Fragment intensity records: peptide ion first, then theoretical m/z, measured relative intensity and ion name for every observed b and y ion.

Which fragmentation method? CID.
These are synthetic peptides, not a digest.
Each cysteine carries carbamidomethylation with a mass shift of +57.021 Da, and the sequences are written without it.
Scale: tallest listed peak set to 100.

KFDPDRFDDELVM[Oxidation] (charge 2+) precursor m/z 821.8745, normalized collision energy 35
265.12[3] y2; 276.17[2] b2; 378.21[1] y3
380.19[1] b6++; 391.20[27] b3; 488.25[1] b4
507.25[3] y4; 511.24[1] b8++; 568.75[1] b9++
578.25[1] y9++; 603.28[6] b5; 622.28[2] y5
633.28[4] b10++; 684.29[1] y11++; 689.82[24] b11++
737.30[1] y6; 739.35[100] b12++; 759.38[3] b6
884.37[1] y7; 906.45[1] b7; 1021.47[11] b8
1040.47[7] y8; 1136.50[12] b9; 1155.50[1] y9
1252.55[48] y10; 1265.54[5] b10; 1367.58[5] y11
1378.63[8] b11; 1477.70[7] b12; 1514.65[2] y12

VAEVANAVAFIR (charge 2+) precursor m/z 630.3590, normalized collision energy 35
171.11[1] b2; 288.20[23] y2; 300.16[29] b3
338.71[1] y6++; 395.73[1] y7++; 399.22[23] b4
431.25[1] y8++; 435.27[69] y3; 470.26[24] b5
480.78[1] y9++; 506.31[100] y4; 545.31[18] y10++
580.82[4] y11++; 584.30[10] b6; 605.38[71] y5
655.34[20] b7; 676.41[30] y6; 754.41[34] b8
790.46[79] y7; 825.45[35] b9; 861.49[94] y8
960.56[33] y9; 972.51[20] b10; 1085.60[27] b11
1089.61[14] y10; 1160.64[2] y11

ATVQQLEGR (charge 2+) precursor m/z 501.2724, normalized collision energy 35
173.09[10] b2; 175.12[4] y1; 232.14[52] y2
237.64[1] y4++; 272.16[4] b3; 361.18[66] y3
365.70[17] y6++; 400.22[21] b4; 415.23[100] y7++
465.75[12] y8++; 474.27[63] y4; 528.28[23] b5
602.33[83] y5; 641.36[29] b6; 730.38[90] y6
770.40[28] b7; 827.43[5] b8; 829.45[34] y7
930.50[1] y8

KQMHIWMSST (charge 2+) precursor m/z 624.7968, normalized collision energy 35
207.10[3] y2; 257.16[2] b2; 294.13[4] y3
388.20[6] b3; 412.72[4] b6++; 425.17[9] y4
431.20[2] y7++; 478.24[21] b7++; 496.72[4] y8++
521.75[43] b8++; 525.26[26] b4; 565.27[100] b9++
611.25[38] y5; 638.34[51] b5; 724.33[6] y6
824.42[33] b6; 861.39[9] y7; 955.46[31] b7
992.43[6] y8; 1042.50[13] b8; 1120.49[7] y9
1129.53[6] b9

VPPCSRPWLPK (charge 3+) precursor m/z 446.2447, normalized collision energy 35
147.11[1] y1; 179.13[1] y3++; 197.13[12] b2
244.17[1] y2; 272.17[1] y4++; 294.18[1] b3
320.69[1] y5++; 349.18[1] b6++; 357.25[1] y3
397.70[1] b7++; 454.21[1] b4; 490.74[1] b8++
522.28[1] y8++; 541.24[1] b5; 547.28[3] b9++
570.80[100] y9++; 595.81[1] b10++; 619.33[31] y10++
640.38[1] y5; 697.35[1] b6; 794.40[1] b7
883.51[1] y7; 980.48[1] b8; 1093.56[1] b9

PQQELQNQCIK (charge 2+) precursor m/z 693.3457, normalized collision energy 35
226.12[33] b2; 260.20[7] y2; 331.67[1] y5++
354.18[33] b3; 420.23[42] y3; 452.24[2] y7++
483.22[34] b4; 548.29[31] y4; 580.79[10] y9++
596.30[35] b5; 644.82[28] y10++; 662.33[75] y5
724.36[35] b6; 790.39[49] y6; 838.41[12] b7
903.47[67] y7; 966.46[15] b8; 1032.51[56] y8
1126.49[11] b9; 1160.57[100] y9; 1239.58[24] b10
1288.63[4] y10

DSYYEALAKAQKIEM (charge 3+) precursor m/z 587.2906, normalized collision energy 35
203.07[4] b2; 279.10[1] y2; 324.67[1] y5++
360.19[1] y6++; 366.13[3] b3; 392.18[1] y3
424.24[4] y7++; 459.76[7] y8++; 516.30[8] y9++
520.28[17] y4; 521.25[5] b9++; 529.19[3] b4
551.82[11] y10++; 556.77[1] b10++; 616.34[19] y11++
648.34[2] y5; 658.24[2] b5; 697.87[100] y12++
719.38[9] y6; 729.27[1] b6; 741.39[3] b13++
779.40[43] y13++; 805.91[12] b14++; 822.92[1] y14++
842.36[1] b7; 847.47[1] y7; 913.39[3] b8
918.51[1] y8; 1031.59[1] y9; 1041.49[1] b9
1102.63[1] y10; 1112.53[1] b10; 1240.58[1] b11
1368.68[1] b12; 1394.73[1] y12; 1481.76[1] b13

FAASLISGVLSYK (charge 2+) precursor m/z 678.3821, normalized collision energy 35
219.11[6] b2; 290.15[5] b3; 310.18[8] y2
377.18[5] b4; 377.21[5] y7++; 397.21[50] y3
490.27[27] b5; 490.29[27] y9++; 510.29[23] y4
533.81[1] y10++; 569.33[6] y11++; 603.35[33] b6
609.36[7] y5; 666.38[55] y6; 690.38[7] b7
747.40[4] b8; 753.41[83] y7; 846.47[17] b9
866.50[100] y8; 959.56[41] b10; 979.58[20] y9
1046.59[8] b11; 1066.61[19] y10; 1137.65[20] y11
1208.69[1] y12; 1209.65[2] b12

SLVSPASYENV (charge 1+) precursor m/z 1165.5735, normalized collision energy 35
361.17[1] y3; 387.22[1] b4; 484.28[1] b5
524.24[2] y4; 555.31[5] b6; 611.27[5] y5
642.35[6] b7; 682.30[1] y6; 779.36[100] y7
805.41[15] b8; 866.39[71] y8; 934.45[25] b9
965.46[14] y9; 1048.49[26] b10

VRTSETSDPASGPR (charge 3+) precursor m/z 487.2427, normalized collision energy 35
175.12[1] y1; 208.62[1] y4++; 244.13[1] y5++
256.18[2] b2; 272.17[2] y2; 287.15[1] b5++
292.66[100] y6++; 329.19[19] y3; 337.68[5] b6++
350.17[15] y7++; 357.22[1] b3; 381.19[8] b7++
393.69[3] y8++; 416.23[24] y4; 438.71[82] b8++
444.21[3] y9++; 444.26[3] b4; 487.23[1] b9++
487.26[1] y5; 508.74[2] y10++; 522.75[19] b10++
552.25[1] y11++; 566.27[23] b11++; 573.30[6] b5
584.32[68] y6; 594.78[2] b12++; 602.78[1] y12++
643.30[1] b13++; 674.35[6] b6; 699.34[11] y7
761.38[8] b7; 786.37[3] y8; 876.41[40] b8
887.42[1] y9; 1016.46[1] y10; 1044.50[1] b10

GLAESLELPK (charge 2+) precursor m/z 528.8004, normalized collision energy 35
171.11[19] b2; 242.15[19] b3; 244.17[53] y2
300.19[1] y5++; 357.25[46] y3; 371.19[25] b4
408.23[1] y7++; 443.75[60] y8++; 458.22[13] b5
486.29[37] y4; 500.29[6] y9++; 571.31[19] b6
599.38[30] y5; 686.41[90] y6; 700.35[38] b7
813.44[76] b8; 815.45[65] y7; 886.49[100] y8
910.49[5] b9

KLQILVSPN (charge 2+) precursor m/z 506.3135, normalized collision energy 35
230.11[15] y2; 242.17[1] b4++; 242.19[1] b2
317.15[89] y3; 370.24[2] b3; 391.76[1] b7++
416.21[4] y4; 440.29[1] b8++; 483.33[7] b4
529.30[5] y5; 596.41[6] b5; 642.38[2] y6
695.48[100] b6; 770.44[1] y7; 782.51[15] b7
879.57[1] b8; 883.52[1] y8